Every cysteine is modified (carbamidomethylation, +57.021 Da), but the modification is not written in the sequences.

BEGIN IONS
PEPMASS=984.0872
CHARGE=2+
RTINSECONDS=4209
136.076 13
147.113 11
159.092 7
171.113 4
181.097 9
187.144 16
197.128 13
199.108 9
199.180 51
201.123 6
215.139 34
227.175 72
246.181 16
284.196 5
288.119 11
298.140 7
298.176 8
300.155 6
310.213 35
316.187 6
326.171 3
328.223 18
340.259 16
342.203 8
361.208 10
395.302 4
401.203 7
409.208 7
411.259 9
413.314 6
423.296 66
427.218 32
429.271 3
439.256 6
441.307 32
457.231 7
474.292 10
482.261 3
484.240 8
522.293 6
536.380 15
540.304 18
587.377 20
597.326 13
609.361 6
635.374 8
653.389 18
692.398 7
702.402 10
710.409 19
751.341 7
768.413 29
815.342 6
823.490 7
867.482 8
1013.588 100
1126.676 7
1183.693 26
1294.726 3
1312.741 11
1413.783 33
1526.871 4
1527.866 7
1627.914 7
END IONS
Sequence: LIITITEGIPTLDLLDVK
Match probability: 99%
Mods: none; Theoretical neutral mass: 1966.1602 Da; Error: -0.2 ppm; Backbone bonds with an ion: 14 of 17; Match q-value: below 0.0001; Protein's organism: Aliivibrio salmonicida; Precursor neutral mass: 1966.160 Da
Identified fragments: 1013.588 = y9; 227.175 = b2; 423.296 = b4-H2O; 199.180 = a2; 310.213 = internal IIT-H2O; 215.139 = internal IT; 1413.783 = y13; 427.218 = internal PTLD; 441.307 = b4; 1183.693 = y11; 587.377 = y5; 328.223 = internal IIT; 540.304 = internal PTLDL; 653.389 = internal PTLDLL; 187.144 = internal IT-CO; 340.259 = b3; 246.181 = y2; 536.380 = b5-H2O; 197.128 = internal IT-H2O; 147.113 = y1; 288.119 = internal TEG; 1312.741 = y12; 361.208 = y3; 474.292 = y4; 702.402 = y6; 199.108 = internal PT; 181.097 = internal PT-H2O; 342.203 = internal LDL; 298.176 = internal TIT-H2O; 1627.914 = y15; 401.203 = internal ITEG; 1126.676 = y10; 823.490 = b8-H2O; 457.231 = internal DLLD; 1527.866 = y14 iso1; 316.187 = internal TIT; 413.314 = a4; 300.155 = internal EGI; 1526.871 = y14; 171.113 = internal GI; 1294.726 = y12-H2O; 429.271 = internal ITIT

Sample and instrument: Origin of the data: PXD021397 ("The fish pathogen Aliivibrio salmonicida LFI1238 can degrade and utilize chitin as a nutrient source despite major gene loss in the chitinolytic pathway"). Biological source: Aliivibrio salmonicida LFI1238. Sample details: strain: LFI1238; medium: minimal medium with 1% beta-chitin as sole carbon source; time: mid-exponential phase. Peptides were produced with trypsin as the protease. Instrument: Q Exactive, HCD.